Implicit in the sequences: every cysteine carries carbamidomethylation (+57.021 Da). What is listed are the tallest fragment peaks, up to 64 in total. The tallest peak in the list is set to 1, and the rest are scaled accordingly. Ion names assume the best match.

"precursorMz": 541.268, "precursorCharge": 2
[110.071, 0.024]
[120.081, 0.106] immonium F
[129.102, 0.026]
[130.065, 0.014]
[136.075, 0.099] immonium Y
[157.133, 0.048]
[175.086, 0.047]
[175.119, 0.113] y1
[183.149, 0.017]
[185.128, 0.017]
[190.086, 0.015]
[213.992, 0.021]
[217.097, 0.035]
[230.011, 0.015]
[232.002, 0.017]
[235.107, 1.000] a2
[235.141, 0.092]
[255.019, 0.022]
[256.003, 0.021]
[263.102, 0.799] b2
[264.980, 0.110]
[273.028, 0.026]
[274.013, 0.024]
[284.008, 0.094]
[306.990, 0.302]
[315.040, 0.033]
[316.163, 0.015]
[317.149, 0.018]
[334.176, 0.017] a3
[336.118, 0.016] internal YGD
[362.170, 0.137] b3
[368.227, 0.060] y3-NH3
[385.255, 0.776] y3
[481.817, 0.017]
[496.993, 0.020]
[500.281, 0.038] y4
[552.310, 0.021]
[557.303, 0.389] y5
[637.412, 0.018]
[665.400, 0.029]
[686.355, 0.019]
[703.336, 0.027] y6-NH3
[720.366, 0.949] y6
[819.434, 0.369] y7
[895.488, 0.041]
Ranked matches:
1. DFVYGDPIR (prob. 99%)
Mods: none; Molecular formula: C50H72N12O15; Calculated monoisotopic mass: 1080.5240 Da; Matched intensity: 80%; Bonds covered: 6 of 8; Protein match: RING finger protein 11 (RNF11, Q9Y3C5)

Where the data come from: Organism: Homo sapiens. Fragmentation | HCD.